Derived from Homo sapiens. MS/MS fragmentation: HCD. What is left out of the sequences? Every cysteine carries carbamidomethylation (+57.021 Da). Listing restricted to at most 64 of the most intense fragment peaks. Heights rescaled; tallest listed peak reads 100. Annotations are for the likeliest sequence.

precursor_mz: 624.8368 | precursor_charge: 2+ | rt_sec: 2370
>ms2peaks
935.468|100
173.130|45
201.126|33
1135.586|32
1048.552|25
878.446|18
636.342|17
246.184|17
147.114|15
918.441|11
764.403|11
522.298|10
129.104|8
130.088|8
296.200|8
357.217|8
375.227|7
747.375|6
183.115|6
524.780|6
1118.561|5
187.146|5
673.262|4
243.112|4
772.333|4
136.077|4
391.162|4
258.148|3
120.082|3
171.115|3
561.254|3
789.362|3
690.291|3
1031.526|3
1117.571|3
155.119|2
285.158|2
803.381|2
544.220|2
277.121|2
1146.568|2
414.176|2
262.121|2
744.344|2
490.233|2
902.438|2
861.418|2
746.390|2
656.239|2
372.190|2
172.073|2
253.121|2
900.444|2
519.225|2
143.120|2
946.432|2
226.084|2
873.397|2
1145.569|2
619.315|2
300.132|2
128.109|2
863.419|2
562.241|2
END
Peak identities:
ion	m/z
y1 +K	147.11
y2 +V	246.18
y3 +E	375.23
y4 +F	522.30
y5 +N	636.34
y6 +Q	764.40
y7 +N	878.45
y8 +G	935.47
y9 +I	1048.55
y9^2	524.78
y10 +S	1135.59
b2 +IS	201.13
y1-H2O	129.10
y1-NH3	130.09
y3-H2O	357.22
y5-NH3	619.32
y6-H2O	746.39
y6-NH3	747.38
y7-NH3	861.42
y8-NH3	918.44
y9-NH3	1031.53
y10-H2O	1117.57
y10-NH3	1118.56
b2-H2O	183.12
b3-H2O	296.20
a2	173.13
int IG-CO	143.12
int IG	171.12
int GN	172.07
int NQ	243.11
int SIG	258.15
int NF	262.12
int FE	277.12
int IGN	285.16
int GNQ	300.13
int SIGN	372.19
int GNQN	414.18
int NFEV	490.23
int QNFE	519.23
imm. F	120.08
Putative peptide: ISIGNQNFEVK - 0.99
Elemental formula: C55H89N15O18
Monoisotopic mass: 1247.6510 Da
Precursor mass error: +6.4 ppm
Matched intensity: 88%
Bonds covered: 10 of 10
Protein match: Dual specificity mitogen-activated protein kinase kinase 6 (MAP2K6, P52564)
Taxon: Homo sapiens
Precursor neutral mass: 1247.659 Da
Residues whose order the peaks leave open: none